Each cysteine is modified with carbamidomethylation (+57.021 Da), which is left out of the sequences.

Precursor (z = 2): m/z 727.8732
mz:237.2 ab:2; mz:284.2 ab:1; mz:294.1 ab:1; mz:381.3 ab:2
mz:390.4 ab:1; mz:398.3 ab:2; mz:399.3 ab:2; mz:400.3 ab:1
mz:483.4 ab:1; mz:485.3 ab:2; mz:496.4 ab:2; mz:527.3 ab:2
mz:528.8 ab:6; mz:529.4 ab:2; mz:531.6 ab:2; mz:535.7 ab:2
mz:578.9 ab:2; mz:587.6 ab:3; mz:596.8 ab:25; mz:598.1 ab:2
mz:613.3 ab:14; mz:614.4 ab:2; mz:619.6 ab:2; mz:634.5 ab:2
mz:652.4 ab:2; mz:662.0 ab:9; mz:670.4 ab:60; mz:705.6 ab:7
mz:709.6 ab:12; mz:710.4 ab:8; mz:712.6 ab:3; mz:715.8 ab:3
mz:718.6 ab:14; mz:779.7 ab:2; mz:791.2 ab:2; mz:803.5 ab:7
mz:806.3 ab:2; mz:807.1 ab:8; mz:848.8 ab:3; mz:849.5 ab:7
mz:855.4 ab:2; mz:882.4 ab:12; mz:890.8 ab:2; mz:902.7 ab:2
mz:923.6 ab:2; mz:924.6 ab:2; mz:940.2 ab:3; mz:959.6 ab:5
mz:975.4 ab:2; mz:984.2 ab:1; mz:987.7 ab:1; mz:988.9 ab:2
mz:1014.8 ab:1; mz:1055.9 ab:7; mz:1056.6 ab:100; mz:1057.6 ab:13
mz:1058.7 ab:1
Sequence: DFK[Label:13C(6)15N(2)]PGVFEENVR[Label:13C(6)15N(4)], probability 0.99
Chemical formula: C53[13C]12H97N11[15N]6O20 | Error: -0.1 ppm | Cleavages seen: 5 of 11 | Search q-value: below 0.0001 | From protein: Aldo/keto reductase family protein (NWMN_0572, A0A0H3KB88) | Taxon: Staphylococcus aureus | Stretches of unproven order: G5-V6, F7-R12
Matched peaks: 803.5 [y6], 959.6 [y8], 1056.6 [y9], 596.8 [y10^2+], 670.4 [y11^2+], 496.4 [b4], 652.4 [b6], 634.5 [b6-18]

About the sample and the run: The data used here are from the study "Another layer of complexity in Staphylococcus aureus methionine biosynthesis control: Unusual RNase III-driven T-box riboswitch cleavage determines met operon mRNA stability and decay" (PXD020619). The specimen is from Staphylococcus aureus subsp. aureus str. Newman. For digestion, trypsin was used. Fragments were measured at unit resolution, so match them within 0.5 m/z.